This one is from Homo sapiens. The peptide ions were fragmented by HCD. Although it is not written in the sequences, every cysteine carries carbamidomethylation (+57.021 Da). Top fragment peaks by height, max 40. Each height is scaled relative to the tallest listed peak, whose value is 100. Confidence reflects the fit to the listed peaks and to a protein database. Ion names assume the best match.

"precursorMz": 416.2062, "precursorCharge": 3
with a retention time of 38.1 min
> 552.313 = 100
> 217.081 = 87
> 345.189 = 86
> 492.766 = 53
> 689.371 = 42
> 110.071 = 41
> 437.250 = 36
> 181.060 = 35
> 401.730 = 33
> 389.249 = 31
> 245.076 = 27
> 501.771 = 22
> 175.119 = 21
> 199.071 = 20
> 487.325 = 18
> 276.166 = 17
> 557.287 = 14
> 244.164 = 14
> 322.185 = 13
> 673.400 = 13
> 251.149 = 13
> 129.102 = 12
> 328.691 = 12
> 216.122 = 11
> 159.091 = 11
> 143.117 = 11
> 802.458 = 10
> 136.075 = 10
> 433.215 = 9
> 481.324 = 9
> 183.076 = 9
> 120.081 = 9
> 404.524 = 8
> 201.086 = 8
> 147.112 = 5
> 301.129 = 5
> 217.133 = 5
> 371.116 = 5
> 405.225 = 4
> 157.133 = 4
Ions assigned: {"175.119": "y1 +R", "276.166": "y2 +T", "389.249": "y3 +L", "552.313": "y4 +Y", "689.371": "y5 +H", "345.189": "y5^2", "802.458": "y6 +L", "401.730": "y6^2", "437.250": "y7^2 +A", "501.771": "y8^2 +E", "245.076": "b2 +DE", "492.766": "y8-H2O^2", "557.287": "y9-H2O^2", "217.081": "a2", "183.076": "int. EA-H2O", "201.086": "int. EA", "251.149": "int. LH", "301.129": "int. HY", "322.185": "int. ALH", "110.071": "imm. H", "136.075": "imm. Y"}
Best hit: DEEALHYLTR [99%]
Intensity explained: 76%
Taxon: Homo sapiens